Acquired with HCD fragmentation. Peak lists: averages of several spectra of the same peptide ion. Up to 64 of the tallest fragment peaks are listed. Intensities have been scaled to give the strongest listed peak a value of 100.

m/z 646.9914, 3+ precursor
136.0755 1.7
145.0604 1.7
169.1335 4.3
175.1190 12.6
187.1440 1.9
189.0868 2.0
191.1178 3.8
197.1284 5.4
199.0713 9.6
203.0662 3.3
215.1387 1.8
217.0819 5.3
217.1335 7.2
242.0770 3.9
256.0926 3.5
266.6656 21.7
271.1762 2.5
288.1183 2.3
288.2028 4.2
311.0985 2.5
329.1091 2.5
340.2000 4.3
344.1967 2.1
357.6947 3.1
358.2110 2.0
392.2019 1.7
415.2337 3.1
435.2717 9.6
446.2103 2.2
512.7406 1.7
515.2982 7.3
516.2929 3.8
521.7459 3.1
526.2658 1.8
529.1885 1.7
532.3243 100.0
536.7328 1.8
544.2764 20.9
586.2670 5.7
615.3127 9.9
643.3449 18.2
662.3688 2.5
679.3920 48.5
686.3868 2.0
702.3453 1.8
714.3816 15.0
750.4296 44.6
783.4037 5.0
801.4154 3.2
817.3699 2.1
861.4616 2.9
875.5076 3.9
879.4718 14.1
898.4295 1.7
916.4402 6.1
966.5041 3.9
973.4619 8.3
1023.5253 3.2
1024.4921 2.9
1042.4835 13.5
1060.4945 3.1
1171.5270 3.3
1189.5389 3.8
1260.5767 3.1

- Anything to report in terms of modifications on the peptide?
  No, there is none to report.

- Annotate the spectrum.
  GS internal 145.0604
a(2) 169.1335
y(1) 175.1190
SE-CO internal 189.0868
b(2) 197.1284
SE-H2O internal 199.0713
SD internal 203.0662
SE internal 217.0819
y(4)^2 266.6656
y(2)-NH3 271.1762
SEA internal 288.1183
y(2) 288.2028
y(5)^2 340.2000
b(3) 344.1967
PFL internal 358.2110
FPF internal 392.2019
b(4) 415.2337
y(3) 435.2717
y(4)-NH3 515.2982
y(4)-NH3 isotope 516.2929
b(5)-H2O 526.2658
y(4) 532.3243
b(5) 544.2764
PFAEVA internal 615.3127
b(6) 643.3449
y(5)-NH3 662.3688
y(5) 679.3920
a(7) 686.3868
b(7) 714.3816
y(6) 750.4296
b(8)-H2O 783.4037
b(8) 801.4154
y(7)-H2O 861.4616
y(7) 879.4718
b(9)-H2O 898.4295
b(9) 916.4402
y(8) 966.5041
b(10) 973.4619
y(9) 1023.5253
b(11)-H2O 1042.4835
b(11) 1060.4945
b(12)-H2O 1171.5270
b(12) 1189.5389
b(13) 1260.5767

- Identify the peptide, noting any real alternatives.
  #1 VPFAEVASDGSEAFPFLR - 0.98

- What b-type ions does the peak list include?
  b2, b3, b4, b5, b6, b7, b8, b9, b10, b11, b12 and b13.

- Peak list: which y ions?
  y1, y2, y3, y4, y5, y6, y7, y8 and y9.

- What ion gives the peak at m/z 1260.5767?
  m/z 1260.5767 is b(13): the first 13 residues (VPFAEVASDGSEA), charge 1+.

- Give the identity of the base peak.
  The ion observed at m/z 532.3243 is y(4). It represents the last 4 residues (PFLR), charge 1+.